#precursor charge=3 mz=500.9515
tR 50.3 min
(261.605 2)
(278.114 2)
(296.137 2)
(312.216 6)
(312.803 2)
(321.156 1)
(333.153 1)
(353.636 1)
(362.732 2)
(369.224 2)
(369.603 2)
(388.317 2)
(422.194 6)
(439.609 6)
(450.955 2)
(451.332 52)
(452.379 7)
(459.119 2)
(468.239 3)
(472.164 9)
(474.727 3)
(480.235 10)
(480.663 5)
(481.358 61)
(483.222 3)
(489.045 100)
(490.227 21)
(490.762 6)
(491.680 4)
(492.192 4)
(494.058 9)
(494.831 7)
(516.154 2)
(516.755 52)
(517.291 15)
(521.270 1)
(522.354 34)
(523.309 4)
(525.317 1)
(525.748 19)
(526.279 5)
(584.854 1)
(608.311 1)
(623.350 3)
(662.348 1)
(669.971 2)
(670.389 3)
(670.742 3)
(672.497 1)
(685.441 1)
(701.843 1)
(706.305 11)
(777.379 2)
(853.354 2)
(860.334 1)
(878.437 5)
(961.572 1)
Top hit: [TMTpro]-ELDDTTAK[TMTpro] - firm
Elemental formula: C52[13C]14H111N11[15N]4O23
Monoisotopic mass: 1499.8328 Da
Precursor mass error: -0.1 ppm
Protein: Ribosome-recycling factor (frr, A0A291QH91)
Protein's organism: Streptomyces formicae
Observed mass: 1499.833 Da
Order not fixed by the main ion series: E1-D3
Peak identities: 312.216 = y3²⁺; 362.732 = y4²⁺; 451.332 = y1; 522.354 = y2; 662.348 = b3; 777.379 = b4; 878.437 = b5

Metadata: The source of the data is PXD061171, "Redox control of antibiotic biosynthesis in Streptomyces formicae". Taxon: Streptomyces formicae. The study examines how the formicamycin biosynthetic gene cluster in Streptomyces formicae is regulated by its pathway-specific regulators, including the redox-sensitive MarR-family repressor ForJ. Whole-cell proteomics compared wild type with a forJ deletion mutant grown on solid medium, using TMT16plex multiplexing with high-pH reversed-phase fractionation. Recorded for this sample: material: whole-cell biomass; medium: SFM agar; time: 5 days growth. The sample was digested using trypsin. Instrument and fragmentation method: Orbitrap Eclipse, CID.